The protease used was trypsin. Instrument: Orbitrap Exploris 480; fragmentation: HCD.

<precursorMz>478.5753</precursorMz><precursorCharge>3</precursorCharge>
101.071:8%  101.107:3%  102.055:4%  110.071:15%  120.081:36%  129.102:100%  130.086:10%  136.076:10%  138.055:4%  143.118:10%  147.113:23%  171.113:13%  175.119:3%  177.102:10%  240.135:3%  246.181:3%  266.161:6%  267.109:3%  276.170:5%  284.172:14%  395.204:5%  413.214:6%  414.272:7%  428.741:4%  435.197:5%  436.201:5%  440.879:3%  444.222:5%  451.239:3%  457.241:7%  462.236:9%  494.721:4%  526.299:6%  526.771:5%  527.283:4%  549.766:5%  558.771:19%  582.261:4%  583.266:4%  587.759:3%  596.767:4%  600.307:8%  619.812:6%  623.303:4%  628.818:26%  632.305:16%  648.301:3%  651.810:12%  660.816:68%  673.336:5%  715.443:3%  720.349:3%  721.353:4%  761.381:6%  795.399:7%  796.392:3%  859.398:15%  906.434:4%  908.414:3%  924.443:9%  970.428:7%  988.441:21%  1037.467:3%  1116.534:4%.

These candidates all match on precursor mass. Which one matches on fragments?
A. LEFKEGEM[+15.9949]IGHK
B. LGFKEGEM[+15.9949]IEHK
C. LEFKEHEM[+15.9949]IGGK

LGFKEGEM[+15.9949]IEHK, labeled B. b and y ions matched in the spectrum: 3 for A, 15 for B and 2 for C.

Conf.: 99%
Fragment assignments: 147.113 y1 +K, 284.172 y2 +H, 413.214 y3 +E, 526.299 y4 +I, 673.336 y5 +M[+15.9949], 859.398 y7 +GE, 988.441 y8 +E, 494.721 y8 2+, 1116.534 y9 +K, 558.771 y9 2+, 632.305 y10 2+ +F, 660.816 y11 2+ +G, 440.879 y11 3+, 171.113 b2 +LG, 761.381 b7, 908.414 b8 +M[+15.9949], 129.102 y1-H2O, 130.086 y1-NH3, 266.161 y2-H2O, 395.204 y3-H2O, 795.399 y7-CH4SO, 924.443 y8-CH4SO, 970.428 y8-H2O, 526.771 y9-CH4SO 2+, 549.766 y9-H2O 2+, 600.307 y10-CH4SO 2+, 623.303 y10-H2O 2+, 628.818 y11-CH4SO 2+, 651.810 y11-H2O 2+, 143.118 a2, 457.241 precursor-CH4SO 3+, 267.109 internal EH, 276.170 internal FK, 462.236 internal GFKE, 101.107 imm. K, 102.055 imm. E, 110.071 imm. H, 120.081 imm. F